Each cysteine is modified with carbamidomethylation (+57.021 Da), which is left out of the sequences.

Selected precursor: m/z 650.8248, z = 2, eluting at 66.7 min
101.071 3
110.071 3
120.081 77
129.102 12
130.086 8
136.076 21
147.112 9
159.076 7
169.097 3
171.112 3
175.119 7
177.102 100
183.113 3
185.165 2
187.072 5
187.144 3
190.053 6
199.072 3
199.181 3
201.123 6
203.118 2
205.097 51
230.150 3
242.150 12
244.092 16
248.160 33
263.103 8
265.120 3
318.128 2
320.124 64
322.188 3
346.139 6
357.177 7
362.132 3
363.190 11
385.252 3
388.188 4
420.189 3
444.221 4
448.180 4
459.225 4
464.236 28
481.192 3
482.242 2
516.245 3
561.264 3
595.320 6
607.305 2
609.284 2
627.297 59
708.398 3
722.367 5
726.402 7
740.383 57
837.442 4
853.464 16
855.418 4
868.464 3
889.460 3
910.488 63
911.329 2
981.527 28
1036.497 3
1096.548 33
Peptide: GFDAGLLYTDTK
Confidence: 99%
Mods: none | Chemical formula: C59H89N13O20 | Monoisotopic mass: 1299.6347 Da | Precursor error: +0.3 ppm | Intensity explained: 87% | Bond coverage: 10 of 11 | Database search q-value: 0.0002 | Precursor neutral mass: 1299.635 Da | Stretches of unproven order: G1-F2
Annotated peaks: 120.081 imm(F), 129.102 y(1)-H2O, 130.086 y(1)-NH3, 136.076 imm(Y), 147.112 y(1), 159.076 internal DA-CO, 171.112 internal GL, 177.102 a(2), 187.072 internal DA, 205.097 b(2), 230.150 y(2)-H2O, 242.150 internal AGL, 244.092 internal DAG, 248.160 y(2), 263.103 internal FD, 265.120 internal YT, 318.128 internal TDT, 320.124 b(3), 357.177 internal DAGL, 363.190 y(3), 420.189 a(5), 448.180 b(5), 464.236 y(4), 481.192 internal YTDT, 561.264 b(6), 609.284 y(5)-H2O, 627.297 y(5), 722.367 y(6)-H2O, 740.383 y(6), 853.464 y(7), 910.488 y(8), 981.527 y(9), 1096.548 y(10)

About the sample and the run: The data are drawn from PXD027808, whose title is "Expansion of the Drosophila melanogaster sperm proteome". The origin of the sample is Drosophila melanogaster. Sample details: strain: w1118; material: sperm from seminal vesicles; time: 7 days old; medium: cornmeal medium. The proteins had been digested by trypsin. Analysis was carried out on Q Exactive.